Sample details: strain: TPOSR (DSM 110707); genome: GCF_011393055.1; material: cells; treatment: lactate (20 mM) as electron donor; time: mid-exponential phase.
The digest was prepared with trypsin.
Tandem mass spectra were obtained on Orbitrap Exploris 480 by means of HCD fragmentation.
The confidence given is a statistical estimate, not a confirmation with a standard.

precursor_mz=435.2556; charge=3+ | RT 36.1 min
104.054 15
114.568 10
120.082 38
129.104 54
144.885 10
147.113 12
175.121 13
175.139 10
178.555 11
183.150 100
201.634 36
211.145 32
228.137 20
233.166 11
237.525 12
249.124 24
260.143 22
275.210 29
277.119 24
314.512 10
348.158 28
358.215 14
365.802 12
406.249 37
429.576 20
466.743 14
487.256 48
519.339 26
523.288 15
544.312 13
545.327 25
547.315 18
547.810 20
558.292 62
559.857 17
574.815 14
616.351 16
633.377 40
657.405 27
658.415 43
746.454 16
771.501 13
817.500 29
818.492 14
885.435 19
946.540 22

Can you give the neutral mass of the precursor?
Applying (m/z − 1.00728) × 3 yields 1302.745 Da.

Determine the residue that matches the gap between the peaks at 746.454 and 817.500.
Spacing 71.046 -> alanine (A), residue mass 71.037.

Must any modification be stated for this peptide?
None to report.

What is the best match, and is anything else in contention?
PIFEALNIMKK - almost certain, 99%

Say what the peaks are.
183.150 a2 | 558.292 b5 | 129.104 y1-H2O | 487.256 b4 | 633.377 y5 | 120.082 imm(F) | 406.249 y3 | 211.145 b2 | 817.500 y7 | 275.210 y2 | 348.158 internal FEA | 519.339 y4 | 277.119 internal FE | 249.124 internal FE-CO | 260.143 internal MK | 946.540 y8 | 228.137 internal LN | 429.576 precursor-NH3+++ | 547.315 y9++ | 616.351 y5-NH3 | 746.454 y6 | 104.054 imm(M) | 358.215 b3 | 147.113 y1

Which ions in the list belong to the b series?
b2, b3, b4 and b5.

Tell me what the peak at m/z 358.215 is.
At m/z 358.215: b3, corresponding to the first 3 residues (PIF), charge 1+.

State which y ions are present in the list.
y1, y2, y3, y4, y5, y6, y7, y8 and y9.